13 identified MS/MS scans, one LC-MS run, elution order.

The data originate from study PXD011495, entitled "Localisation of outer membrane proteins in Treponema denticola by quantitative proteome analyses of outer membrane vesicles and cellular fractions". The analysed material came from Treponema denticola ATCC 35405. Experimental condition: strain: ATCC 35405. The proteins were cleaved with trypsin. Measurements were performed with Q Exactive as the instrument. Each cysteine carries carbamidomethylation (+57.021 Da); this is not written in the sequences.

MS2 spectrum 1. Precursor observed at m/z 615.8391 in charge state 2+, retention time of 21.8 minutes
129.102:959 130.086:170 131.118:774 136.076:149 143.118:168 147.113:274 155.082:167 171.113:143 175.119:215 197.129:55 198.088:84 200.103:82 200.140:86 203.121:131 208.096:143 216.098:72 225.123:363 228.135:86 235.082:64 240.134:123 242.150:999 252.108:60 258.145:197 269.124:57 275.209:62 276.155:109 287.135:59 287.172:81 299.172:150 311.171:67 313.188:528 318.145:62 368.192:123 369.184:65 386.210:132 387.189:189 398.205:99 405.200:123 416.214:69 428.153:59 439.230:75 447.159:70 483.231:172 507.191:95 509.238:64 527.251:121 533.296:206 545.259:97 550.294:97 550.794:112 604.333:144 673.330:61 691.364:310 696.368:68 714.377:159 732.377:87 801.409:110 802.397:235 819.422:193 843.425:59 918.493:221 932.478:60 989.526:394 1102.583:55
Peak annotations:
242.150	b2
129.102	y1-H2O
313.188	b3
989.526	y9
225.123	b2-NH3
691.364	y6
147.113	y1
802.397	y7-NH3
918.493	y8
533.296	y4
258.145	y2-H2O
819.422	y7
387.189	y3-H2O
130.086	y1-NH3
143.118	int(AV-CO)
299.172	int(QAV)
604.333	y5
171.113	int(AV)
405.200	y3
550.794	y10-H2O++ M+1
801.409	y7-H2O
276.155	y2
550.294	y10-H2O++
200.140	int(AK)
228.135	int(VQ)
198.088	int(QS-H2O)
200.103	int(QA)
287.172	int(SAK)
216.098	int(QS)
416.214	int(SAKE)
287.135	int(QSA)
269.124	int(QSA-H2O)
Assignment: LQAVQSAKEEK
Probability: 0.99
Also possible: none in contention
PTMs: none
Calculated monoisotopic mass: 1229.6616 Da
Intensity explained: 65%
Bonds covered: 9 of 10
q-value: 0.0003
Taxon: Treponema denticola
Observed mass: 1229.664 Da
Stretches of unproven order: L1-Q2

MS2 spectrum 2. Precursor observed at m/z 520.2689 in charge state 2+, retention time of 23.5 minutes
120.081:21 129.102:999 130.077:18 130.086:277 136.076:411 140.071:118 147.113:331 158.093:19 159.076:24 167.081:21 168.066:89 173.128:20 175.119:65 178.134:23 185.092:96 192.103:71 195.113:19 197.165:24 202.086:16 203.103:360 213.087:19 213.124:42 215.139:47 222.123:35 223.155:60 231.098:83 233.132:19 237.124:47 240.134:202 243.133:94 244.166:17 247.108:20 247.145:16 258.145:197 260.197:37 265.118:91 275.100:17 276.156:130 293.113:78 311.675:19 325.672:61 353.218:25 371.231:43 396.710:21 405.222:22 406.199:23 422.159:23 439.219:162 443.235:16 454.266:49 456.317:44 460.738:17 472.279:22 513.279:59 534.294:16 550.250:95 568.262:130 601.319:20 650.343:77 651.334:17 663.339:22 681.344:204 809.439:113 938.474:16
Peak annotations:
129.102	y1-H2O
136.076	Y immonium
203.103	a2
147.113	y1
130.086	y1-NH3
681.344	y5
258.145	y2-H2O
439.219	y3
568.262	y4
276.156	y2
809.439	y6
550.250	y4-H2O
243.133	int(IE)
265.118	int(EY-CO)
231.098	b2
293.113	int(EY)
454.266	b4-H2O
215.139	int(IE-CO)
371.231	int(EKI)
353.218	int(EKI-H2O)
406.199	int(IEY)
663.339	y5-H2O
405.222	y6++
472.279	b4
396.710	y6-NH3++
601.319	b5
213.087	b2-H2O
275.100	int(EY-H2O)
460.738	y7-H2O++
534.294	int(KIEY)
938.474	y7
Assignment: TEKIEYEK
Probability: 0.99
Also possible: none in contention
PTMs: none
Calculated monoisotopic mass: 1038.5233 Da
Intensity explained: 74%
Bonds covered: 7 of 7
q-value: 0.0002
Taxon: Treponema denticola
Observed mass: 1038.523 Da
Stretches of unproven order: none

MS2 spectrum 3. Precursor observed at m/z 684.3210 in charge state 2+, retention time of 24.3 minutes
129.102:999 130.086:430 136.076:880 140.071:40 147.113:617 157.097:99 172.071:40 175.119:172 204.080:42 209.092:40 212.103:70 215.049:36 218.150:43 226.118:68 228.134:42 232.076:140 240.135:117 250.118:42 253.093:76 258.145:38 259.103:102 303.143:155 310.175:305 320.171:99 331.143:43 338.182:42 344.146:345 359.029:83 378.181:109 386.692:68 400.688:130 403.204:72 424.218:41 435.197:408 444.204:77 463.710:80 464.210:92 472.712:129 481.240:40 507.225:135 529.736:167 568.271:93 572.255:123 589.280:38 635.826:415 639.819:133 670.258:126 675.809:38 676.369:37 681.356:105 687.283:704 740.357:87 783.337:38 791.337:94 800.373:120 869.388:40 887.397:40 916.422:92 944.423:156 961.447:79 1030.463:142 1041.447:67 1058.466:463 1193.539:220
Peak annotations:
129.102	y1-H2O
136.076	Y immonium
687.283	b5
147.113	y1
1058.466	b9
130.086	y1-NH3
435.197	b3
344.146	b5++
310.175	y2
529.736	b9++
944.423	b8
303.143	b2-NH3
1030.463	y9-H2O
400.688	b6++
472.712	b8++
670.258	b5-NH3
572.255	b4
800.373	b6
240.135	int(LSG-H2O)
681.356	y6
259.103	int(SGN)
320.171	b2
568.271	y5
916.422	y8-NH3
464.210	y4-NH3
463.710	b8-H2O++
444.204	b7++
253.093	int(DH)
1041.447	b9-NH3
424.218	y3
869.388	b7-H2O
481.240	y4
887.397	b7
172.071	int(GN)
783.337	b6-NH3
258.145	int(LSG)
675.809	precursor-NH3++
Assignment: YRDHDLSGNYK
Probability: 0.99
Also possible: none in contention
PTMs: none
Calculated monoisotopic mass: 1366.6266 Da
Intensity explained: 76%
Bonds covered: 9 of 10
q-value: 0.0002
Taxon: Treponema denticola
Observed mass: 1366.627 Da
Stretches of unproven order: Y1-R2

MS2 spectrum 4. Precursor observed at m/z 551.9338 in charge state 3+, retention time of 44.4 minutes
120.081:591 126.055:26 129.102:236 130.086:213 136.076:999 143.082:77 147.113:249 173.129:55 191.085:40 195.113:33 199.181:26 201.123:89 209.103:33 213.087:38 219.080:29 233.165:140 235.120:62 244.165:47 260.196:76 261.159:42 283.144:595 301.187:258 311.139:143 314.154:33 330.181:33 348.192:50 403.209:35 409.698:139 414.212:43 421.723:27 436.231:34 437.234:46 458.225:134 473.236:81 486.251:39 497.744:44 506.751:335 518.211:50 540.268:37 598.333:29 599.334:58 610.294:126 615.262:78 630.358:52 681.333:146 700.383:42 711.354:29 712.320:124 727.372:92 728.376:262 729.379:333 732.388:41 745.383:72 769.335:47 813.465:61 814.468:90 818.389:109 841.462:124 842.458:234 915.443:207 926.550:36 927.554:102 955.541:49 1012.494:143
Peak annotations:
136.076	Y immonium
283.144	a2
120.081	F immonium
506.751	y10++
301.187	y3
147.113	y1
129.102	y1-H2O
130.086	y1-NH3
915.443	y9
681.333	y7
311.139	b2
1012.494	y10
233.165	int(FI-CO)
409.698	y8++
458.225	y9++
610.294	y6
818.389	y8
201.123	int(IS)
473.236	y5
615.262	int(PHAHGD)
235.120	int(PH)
173.129	int(IS-CO)
348.192	int(FIS)
244.165	y2
497.744	y10-H2O++
261.159	int(FI)
191.085	int(SM-CO)
540.268	int(PPHAH)
403.209	int(PPHA)
209.103	int(HA)
330.181	int(FIS-H2O)
195.113	int(PP)
219.080	int(SM)
Assignment: YFISMPPHAHGDGPK
Probability: 0.99
Also possible: none in contention
PTMs: none
Calculated monoisotopic mass: 1652.7769 Da
Intensity explained: 70%
Bonds covered: 10 of 14
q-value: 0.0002
Taxon: Treponema denticola
Observed mass: 1652.780 Da
Stretches of unproven order: Y1-F2, I3-M5, G11-D12

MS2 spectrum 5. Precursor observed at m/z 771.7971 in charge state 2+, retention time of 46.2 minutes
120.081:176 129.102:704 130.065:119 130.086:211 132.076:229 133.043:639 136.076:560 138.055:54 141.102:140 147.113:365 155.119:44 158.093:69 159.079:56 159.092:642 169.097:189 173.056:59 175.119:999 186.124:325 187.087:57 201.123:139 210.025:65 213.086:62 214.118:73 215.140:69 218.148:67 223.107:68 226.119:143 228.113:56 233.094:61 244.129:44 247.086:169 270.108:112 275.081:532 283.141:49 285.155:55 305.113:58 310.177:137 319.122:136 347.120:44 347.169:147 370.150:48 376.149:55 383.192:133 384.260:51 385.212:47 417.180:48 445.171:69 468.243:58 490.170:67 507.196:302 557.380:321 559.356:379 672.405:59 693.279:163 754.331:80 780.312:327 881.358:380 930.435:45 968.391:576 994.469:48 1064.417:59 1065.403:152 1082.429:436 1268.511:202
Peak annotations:
175.119	y1
159.092	W immonium
133.043	C(cam) immonium
968.391	y8
275.081	b3
1082.429	y9
881.358	y7
780.312	y6
507.196	y4
1268.511	y10
247.086	a3
693.279	y5
1065.403	y9-NH3
347.169	y3
319.122	int(CW-CO)
158.093	y1-NH3
490.170	y4-NH3
173.056	int(GD)
1064.417	y9-H2O
347.120	int(CW)
Assignment: GGCWNSTSWCGDR
Probability: 0.99
Also possible: none in contention
PTMs: only the fixed ones
Calculated monoisotopic mass: 1541.5776 Da
Intensity explained: 51%
Bonds covered: 9 of 12
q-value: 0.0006
Taxon: Treponema denticola
Observed mass: 1541.580 Da
Stretches of unproven order: G1-C3, G11-D12

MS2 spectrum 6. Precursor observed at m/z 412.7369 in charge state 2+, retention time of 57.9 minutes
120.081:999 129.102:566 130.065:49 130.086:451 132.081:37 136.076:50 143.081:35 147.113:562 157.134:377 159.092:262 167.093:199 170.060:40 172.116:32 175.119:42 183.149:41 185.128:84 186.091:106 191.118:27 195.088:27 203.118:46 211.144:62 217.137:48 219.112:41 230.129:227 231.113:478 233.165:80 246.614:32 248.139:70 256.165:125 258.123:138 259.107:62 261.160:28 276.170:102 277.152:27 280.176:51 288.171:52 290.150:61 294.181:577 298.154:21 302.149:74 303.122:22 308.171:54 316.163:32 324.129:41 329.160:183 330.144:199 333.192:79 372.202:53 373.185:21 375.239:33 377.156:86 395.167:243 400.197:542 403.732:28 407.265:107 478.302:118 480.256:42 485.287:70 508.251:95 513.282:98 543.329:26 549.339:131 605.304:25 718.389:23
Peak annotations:
120.081	F immonium
294.181	y2
129.102	y1-H2O
147.113	y1
400.197	b4-H2O
130.086	y1-NH3
157.134	int(AI-CO)
330.144	b3-NH3
329.160	b3-H2O
258.123	b2-H2O
549.339	y5
256.165	int(AAI)
478.302	y4
407.265	y3
276.170	y2-H2O
513.282	b5-H2O
185.128	int(AI)
233.165	int(IF-CO)
248.139	a2
259.107	b2-NH3
290.150	int(FAA)
219.112	int(FA)
143.081	int(AA)
403.732	precursor-H2O++
261.160	int(IF)
277.152	y2-NH3
191.118	int(FA-CO)
Assignment: QFAAIFK
Probability: 0.99
Also possible: none in contention
PTMs: none
Calculated monoisotopic mass: 823.4592 Da
Intensity explained: 67%
Bonds covered: 5 of 6
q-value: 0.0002
Taxon: Treponema denticola
Observed mass: 823.459 Da
Stretches of unproven order: Q1-F2

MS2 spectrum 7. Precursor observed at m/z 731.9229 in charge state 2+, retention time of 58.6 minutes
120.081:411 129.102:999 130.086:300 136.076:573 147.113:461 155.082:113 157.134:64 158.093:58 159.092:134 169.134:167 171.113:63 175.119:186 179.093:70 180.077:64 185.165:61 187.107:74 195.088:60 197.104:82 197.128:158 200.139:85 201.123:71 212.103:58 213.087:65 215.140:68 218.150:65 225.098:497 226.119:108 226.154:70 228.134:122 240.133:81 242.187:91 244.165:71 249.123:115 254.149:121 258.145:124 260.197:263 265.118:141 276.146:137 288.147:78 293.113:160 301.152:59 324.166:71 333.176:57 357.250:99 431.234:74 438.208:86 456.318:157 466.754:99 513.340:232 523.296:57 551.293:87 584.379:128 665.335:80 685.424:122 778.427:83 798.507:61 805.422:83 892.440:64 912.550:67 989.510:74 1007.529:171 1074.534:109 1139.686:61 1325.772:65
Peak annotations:
129.102	y1-H2O
225.098	b2
147.113	y1
130.086	y1-NH3
260.197	y2
513.340	y5
1007.529	b10
456.318	y4
584.379	y6
685.424	y7
254.149	int(GPV)
226.119	int(AGP)
466.754	b9-H2O++
242.187	y2-H2O
551.293	b5
438.208	b4
778.427	b7
197.104	a2
665.335	b6
431.234	b8-H2O++
989.510	b10-H2O
324.166	b3
912.550	y9
1325.772	y13
798.507	y8
1139.686	y11
301.152	int(SVN)
523.296	a5
Assignment: HSVNLNLTAGPVLK
Probability: 0.99
Also possible: none in contention
PTMs: none
Calculated monoisotopic mass: 1461.8304 Da
Intensity explained: 53%
Bonds covered: 12 of 13
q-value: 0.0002
Taxon: Treponema denticola
Observed mass: 1461.831 Da
Stretches of unproven order: P11-V12

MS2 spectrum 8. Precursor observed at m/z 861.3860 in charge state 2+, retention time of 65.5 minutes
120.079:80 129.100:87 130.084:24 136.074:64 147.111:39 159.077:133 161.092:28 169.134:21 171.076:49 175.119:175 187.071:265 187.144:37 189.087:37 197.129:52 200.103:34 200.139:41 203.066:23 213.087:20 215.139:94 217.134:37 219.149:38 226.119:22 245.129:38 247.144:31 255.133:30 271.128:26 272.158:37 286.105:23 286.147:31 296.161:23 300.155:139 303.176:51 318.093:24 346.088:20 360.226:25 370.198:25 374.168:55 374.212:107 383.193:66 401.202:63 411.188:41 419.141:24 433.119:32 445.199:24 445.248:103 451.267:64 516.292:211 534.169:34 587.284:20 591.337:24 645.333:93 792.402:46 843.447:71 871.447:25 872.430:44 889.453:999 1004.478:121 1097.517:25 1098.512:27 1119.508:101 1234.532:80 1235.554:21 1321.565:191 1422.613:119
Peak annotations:
889.453	y8
187.071	b2
516.292	y5
1321.565	y12
175.119	y1
300.155	b3
159.077	a2
1004.478	y9
1422.613	y13
374.212	y3
445.248	y4
1119.508	y10
215.139	int(LT)
645.333	y6
1234.532	y11
120.079	F immonium
383.193	b4-H2O
401.202	b4
374.168	int(PFE)
197.129	int(LT-H2O)
303.176	y2
171.076	int(TS-H2O)
792.402	y7
872.430	y8-NH3
245.129	int(PF)
272.158	a3
217.134	int(PF-CO)
187.144	int(LT-CO)
189.087	int(TS)
200.103	int(AQ)
433.119	int(SDDD)
161.092	int(TS-CO)
871.447	y8-H2O
318.093	int(SDD)
419.141	int(TSDD)
203.066	int(SD)
213.087	int(DP)
346.088	int(DDD)
587.284	int(PFEAAA)
Assignment: DALTSDDDPFEAAAQR
Probability: 0.99
Also possible: none in contention
PTMs: none
Calculated monoisotopic mass: 1720.7540 Da
Intensity explained: 81%
Bonds covered: 14 of 15
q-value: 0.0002
Taxon: Treponema denticola
Observed mass: 1720.757 Da
Stretches of unproven order: D1-A2

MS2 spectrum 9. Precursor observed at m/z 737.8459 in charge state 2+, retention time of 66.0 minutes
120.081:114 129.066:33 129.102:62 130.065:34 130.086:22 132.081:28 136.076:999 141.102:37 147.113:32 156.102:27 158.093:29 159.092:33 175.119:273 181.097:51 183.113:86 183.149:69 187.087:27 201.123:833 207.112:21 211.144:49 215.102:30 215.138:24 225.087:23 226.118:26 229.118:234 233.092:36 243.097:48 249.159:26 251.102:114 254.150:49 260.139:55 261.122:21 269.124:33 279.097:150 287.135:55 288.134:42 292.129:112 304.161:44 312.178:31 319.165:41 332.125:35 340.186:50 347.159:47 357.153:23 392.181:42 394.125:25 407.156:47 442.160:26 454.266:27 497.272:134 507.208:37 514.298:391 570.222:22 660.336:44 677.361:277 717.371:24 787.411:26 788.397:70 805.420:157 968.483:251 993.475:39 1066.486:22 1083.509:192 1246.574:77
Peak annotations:
136.076	Y immonium
201.123	a2
514.298	y4
677.361	y5
175.119	y1
968.483	y7
229.118	b2
1083.509	y8
805.420	y6
279.097	int(YD)
497.272	y4-NH3
251.102	int(YD-CO)
292.129	int(YQ)
1246.574	y9
788.397	y6-NH3
183.149	int(PI-CO)
287.135	y2-NH3
340.186	int(PIE)
211.144	int(PI)
407.156	int(DYQ)
304.161	y2
660.336	y5-NH3
392.181	b3
507.208	b4
158.093	y1-NH3
442.160	int(YDY)
787.411	y6-H2O
1066.486	y8-NH3
570.222	int(YDYQ)
261.122	int(YP)
Assignment: DLYDYQYPIER
Probability: 0.99
Also possible: none in contention
PTMs: none
Calculated monoisotopic mass: 1473.6776 Da
Intensity explained: 79%
Bonds covered: 8 of 10
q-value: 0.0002
Taxon: Treponema denticola
Observed mass: 1473.677 Da
Stretches of unproven order: D1-L2, P8-I9

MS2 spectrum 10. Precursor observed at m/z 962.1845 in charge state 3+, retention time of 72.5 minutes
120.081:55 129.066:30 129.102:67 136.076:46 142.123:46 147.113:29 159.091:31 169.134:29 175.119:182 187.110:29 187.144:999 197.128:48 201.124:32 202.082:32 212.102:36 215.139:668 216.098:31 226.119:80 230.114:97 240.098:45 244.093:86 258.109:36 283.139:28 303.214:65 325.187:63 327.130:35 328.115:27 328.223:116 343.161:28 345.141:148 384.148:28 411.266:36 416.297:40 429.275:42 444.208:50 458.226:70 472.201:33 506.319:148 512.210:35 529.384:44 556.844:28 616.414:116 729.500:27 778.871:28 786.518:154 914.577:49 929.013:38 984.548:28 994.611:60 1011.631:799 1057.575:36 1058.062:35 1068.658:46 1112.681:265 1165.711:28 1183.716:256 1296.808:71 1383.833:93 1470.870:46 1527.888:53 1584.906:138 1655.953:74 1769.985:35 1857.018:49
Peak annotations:
187.144	a2
1011.631	y9
215.139	b2
1112.681	y10
1183.716	y11
175.119	y1
786.518	y7
506.319	y9++
345.141	int(TQD)
1584.906	y16
328.223	b3
616.414	y5
230.114	int(TQ)
1383.833	y13
244.093	int(QD)
226.119	int(PQ)
1655.953	y17
1296.808	y12
458.226	int(LTQD)
303.214	y2
994.611	y9-NH3
1527.888	y15
444.208	int(TQDV)
1857.018	y19
914.577	y8
197.128	b2-H2O
1470.870	y14
240.098	int(EQ-H2O)
529.384	y4
429.275	b4
416.297	y3
929.013	y19++
258.109	int(EQ)
212.102	int(TQ-H2O)
1769.985	y18
327.130	int(TQD-H2O)
472.201	int(QDVE)
201.124	int(SL)
202.082	int(SN)
216.098	int(QS)
129.066	int(AG)
283.139	int(PQG)
343.161	int(QDV)
1165.711	y11-H2O
556.844	y10++
729.500	y6
Assignment: TILTQDVEQSNAGGSSLATPQGLSLIKR
Probability: 0.99
Also possible: none in contention
PTMs: none
Calculated monoisotopic mass: 2883.5302 Da
Intensity explained: 89%
Bonds covered: 22 of 27
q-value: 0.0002
Taxon: Treponema denticola
Observed mass: 2883.532 Da
Stretches of unproven order: T1-I2, Q5-Q9

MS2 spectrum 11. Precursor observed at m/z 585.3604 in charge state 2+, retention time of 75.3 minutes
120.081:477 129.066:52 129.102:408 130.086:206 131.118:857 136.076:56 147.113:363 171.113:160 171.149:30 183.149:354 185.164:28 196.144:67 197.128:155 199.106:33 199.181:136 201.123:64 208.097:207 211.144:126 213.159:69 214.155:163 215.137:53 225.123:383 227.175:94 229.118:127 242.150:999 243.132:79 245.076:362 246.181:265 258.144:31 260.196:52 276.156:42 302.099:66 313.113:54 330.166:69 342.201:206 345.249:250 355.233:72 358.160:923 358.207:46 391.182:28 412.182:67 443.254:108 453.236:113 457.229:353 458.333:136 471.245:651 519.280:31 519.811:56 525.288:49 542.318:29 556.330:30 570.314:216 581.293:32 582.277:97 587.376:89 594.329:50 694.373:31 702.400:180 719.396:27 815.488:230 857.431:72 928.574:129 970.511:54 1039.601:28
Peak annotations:
242.150	b2
358.160	int(IDE)
471.245	int(IIDE)
129.102	y1-H2O
225.123	b2-NH3
147.113	y1
457.229	int(DEIV)
246.181	y2
345.249	y3
815.488	y7
130.086	y1-NH3
342.201	int(IID)
702.400	y6
214.155	a2
458.333	y4
928.574	y8
587.376	y5
355.233	b3
519.811	y9-H2O++
694.373	b6-H2O
1039.601	y9-NH3
Assignment: LQIIDEIVVK
Probability: 0.99
Also possible: none in contention
PTMs: none
Calculated monoisotopic mass: 1168.7067 Da
Intensity explained: 55%
Bonds covered: 8 of 9
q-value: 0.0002
Taxon: Treponema denticola
Observed mass: 1168.706 Da
Stretches of unproven order: L1-Q2

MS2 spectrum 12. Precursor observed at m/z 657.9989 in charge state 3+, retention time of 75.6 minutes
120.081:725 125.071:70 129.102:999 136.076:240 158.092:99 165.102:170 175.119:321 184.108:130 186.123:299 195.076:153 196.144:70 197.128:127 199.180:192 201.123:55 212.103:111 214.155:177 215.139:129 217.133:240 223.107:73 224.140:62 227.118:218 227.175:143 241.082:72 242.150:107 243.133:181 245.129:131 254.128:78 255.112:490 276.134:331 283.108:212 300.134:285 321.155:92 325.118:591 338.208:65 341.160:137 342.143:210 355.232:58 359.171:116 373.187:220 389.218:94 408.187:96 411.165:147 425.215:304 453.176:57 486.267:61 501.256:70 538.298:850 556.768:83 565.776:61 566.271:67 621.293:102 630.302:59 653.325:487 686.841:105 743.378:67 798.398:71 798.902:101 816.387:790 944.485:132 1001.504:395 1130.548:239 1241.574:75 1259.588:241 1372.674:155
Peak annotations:
538.298	y4
816.387	y6
120.081	F immonium
653.325	y5
1001.504	y8
276.134	int(FQ)
175.119	y1
425.215	y3
186.123	int(GK)
1259.588	y10
217.133	int(PF-CO)
136.076	Y immonium
1130.548	y9
373.187	int(PFQ)
342.143	b3-NH3
199.180	int(LL-CO)
243.133	int(LE)
214.155	int(QL-CO)
1372.674	y11
195.076	b2-NH3
227.175	int(LL)
341.160	b3-H2O
944.485	y7
245.129	int(PF)
184.108	a2
215.139	int(LE-CO)
359.171	b3
212.103	b2
242.150	int(QL)
686.841	y11++
621.293	y10-H2O++
798.902	y13-NH3++
158.092	y1-NH3
408.187	y3-NH3
389.218	int(FQL)
321.155	y2-NH3
556.768	y9-H2O++
1241.574	y10-H2O
501.256	y8++
743.378	y12++
565.776	y9++
486.267	int(PFQL)
630.302	y10++
355.232	int(QLL)
201.123	int(IS)
Assignment: NPFQLLEEGKYDISYR
Probability: 0.99
Also possible: none in contention
PTMs: none
Calculated monoisotopic mass: 1970.9738 Da
Intensity explained: 70%
Bonds covered: 13 of 15
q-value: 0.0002
Taxon: Treponema denticola
Observed mass: 1970.975 Da
Stretches of unproven order: N1-P2, S14-Y15

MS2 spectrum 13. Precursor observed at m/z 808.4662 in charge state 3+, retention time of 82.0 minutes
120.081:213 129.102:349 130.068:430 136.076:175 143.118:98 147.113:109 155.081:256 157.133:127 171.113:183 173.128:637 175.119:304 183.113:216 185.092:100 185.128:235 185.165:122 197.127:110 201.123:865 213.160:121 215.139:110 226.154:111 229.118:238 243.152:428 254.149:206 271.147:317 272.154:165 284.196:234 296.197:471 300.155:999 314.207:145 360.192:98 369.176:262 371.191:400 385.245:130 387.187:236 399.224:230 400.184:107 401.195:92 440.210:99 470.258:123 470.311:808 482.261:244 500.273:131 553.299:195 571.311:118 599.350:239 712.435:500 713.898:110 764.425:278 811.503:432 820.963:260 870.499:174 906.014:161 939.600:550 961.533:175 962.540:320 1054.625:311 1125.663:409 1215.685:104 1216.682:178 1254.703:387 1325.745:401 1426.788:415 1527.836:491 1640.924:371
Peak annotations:
300.155	int(IAD)
201.123	b2
470.311	y4
173.128	a2
939.600	y8
712.435	y6
1527.836	y14
296.197	b3-H2O
811.503	y7
1426.788	y13
1125.663	y10
1325.745	y12
371.191	int(ADLA)
1254.703	y11
1640.924	y15
1054.625	y9
175.119	y1
764.425	y14++
820.963	y15++
482.261	b5-H2O
599.350	y5
229.118	int(DL)
387.187	int(SIAD)
185.128	int(IA)
284.196	int(LAV)
399.224	int(DLAV)
183.113	b2-H2O
171.113	int(AV)
870.499	y16++
906.014	y17++
314.207	b3
500.273	b5
385.245	b4
157.133	int(IA-CO)
185.165	int(VL-CO)
213.160	int(VL)
197.127	int(PV)
215.139	int(LT)
713.898	y13++
143.118	int(AV-CO)
Assignment: ISIADLAVLTTAEADKVLEPVVR
Probability: 0.99
Also possible: none in contention
PTMs: none
Calculated monoisotopic mass: 2422.3683 Da
Intensity explained: 73%
Bonds covered: 19 of 22
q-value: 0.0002
Taxon: Treponema denticola
Observed mass: 2422.377 Da
Stretches of unproven order: I1-S2, P20-V22